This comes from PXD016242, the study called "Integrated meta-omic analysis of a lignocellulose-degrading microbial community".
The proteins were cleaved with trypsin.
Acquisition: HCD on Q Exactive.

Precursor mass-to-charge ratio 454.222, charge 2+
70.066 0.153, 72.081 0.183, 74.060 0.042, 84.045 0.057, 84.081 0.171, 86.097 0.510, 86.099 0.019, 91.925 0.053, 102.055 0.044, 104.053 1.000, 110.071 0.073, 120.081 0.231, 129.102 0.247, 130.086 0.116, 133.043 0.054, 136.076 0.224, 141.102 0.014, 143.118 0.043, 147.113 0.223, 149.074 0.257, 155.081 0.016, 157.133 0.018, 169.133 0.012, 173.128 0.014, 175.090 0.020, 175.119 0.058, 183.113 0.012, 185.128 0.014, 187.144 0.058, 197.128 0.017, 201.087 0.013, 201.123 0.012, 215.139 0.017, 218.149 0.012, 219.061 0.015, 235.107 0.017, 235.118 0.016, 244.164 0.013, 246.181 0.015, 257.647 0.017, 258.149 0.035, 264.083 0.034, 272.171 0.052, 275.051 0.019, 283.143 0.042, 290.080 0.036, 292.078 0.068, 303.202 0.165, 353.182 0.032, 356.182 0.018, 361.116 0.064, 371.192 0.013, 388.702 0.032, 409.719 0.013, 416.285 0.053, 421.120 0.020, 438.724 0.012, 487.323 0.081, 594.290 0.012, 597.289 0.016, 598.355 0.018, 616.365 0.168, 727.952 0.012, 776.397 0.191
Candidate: MC(+57.02)EAIGVK (prob. 0.99)
PTMs: carbamidomethylation on C2; Molecular formula: C37H66N10O12S2; Explained intensity: 68%; Bonds covered: 7 of 7; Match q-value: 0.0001; Source protein: Riboflavin biosynthesis protein RibD (Cthe_0104, A3DBL6); Organism: Acetivibrio thermocellus; Order not fixed by the main ion series: none
Annotated peaks:
70.066 0.153 (unknown), 72.081 0.183 (V immonium), 74.060 0.042 (unknown), 84.045 0.057 (E-H2O immonium), 84.081 0.171 (K-NH3 immonium), 86.097 0.510 (L/I immonium), 86.099 0.019 (unknown), 91.925 0.053 (unknown), 102.055 0.044 (E immonium), 104.053 1.000 (M immonium), 110.071 0.073 (unknown), 120.081 0.231 (unknown), 129.102 0.247 (y1-H2O), 130.086 0.116 (y1-NH3), 133.043 0.054 (C(cam) immonium), 136.076 0.224 (unknown), 141.102 0.014 (unknown), 143.118 0.043 (unknown), 147.113 0.223 (y1), 149.074 0.257 (unknown), 155.081 0.016 (unknown), 157.133 0.018 (int(AI-CO)), 169.133 0.012 (unknown), 173.128 0.014 (unknown), 175.090 0.020 (unknown), 175.119 0.058 (unknown), 183.113 0.012 (unknown), 185.128 0.014 (int(AI)), 187.144 0.058 (unknown), 197.128 0.017 (unknown), 201.087 0.013 (int(EA)), 201.123 0.012 (unknown), 215.139 0.017 (unknown), 218.149 0.012 (unknown), 219.061 0.015 (unknown), 235.107 0.017 (unknown), 235.118 0.016 (unknown), 244.164 0.013 (y5^2), 246.181 0.015 (y2), 257.647 0.017 (unknown), 258.149 0.035 (unknown), 264.083 0.034 (a2), 272.171 0.052 (unknown), 275.051 0.019 (unknown), 283.143 0.042 (unknown), 290.080 0.036 (int(C(+57.02)E)), 292.078 0.068 (b2), 303.202 0.165 (y3), 353.182 0.032 (unknown), 356.182 0.018 (unknown), 361.116 0.064 (int(C(+57.02)EA)), 371.192 0.013 (int(EAIG)), 388.702 0.032 (y7^2), 409.719 0.013 (unknown), 416.285 0.053 (y4), 421.120 0.020 (b3), 438.724 0.012 (unknown), 487.323 0.081 (y5), 594.290 0.012 (unknown), 597.289 0.016 (unknown), 598.355 0.018 (y6-H2O), 616.365 0.168 (y6), 727.952 0.012 (unknown), 776.397 0.191 (y7)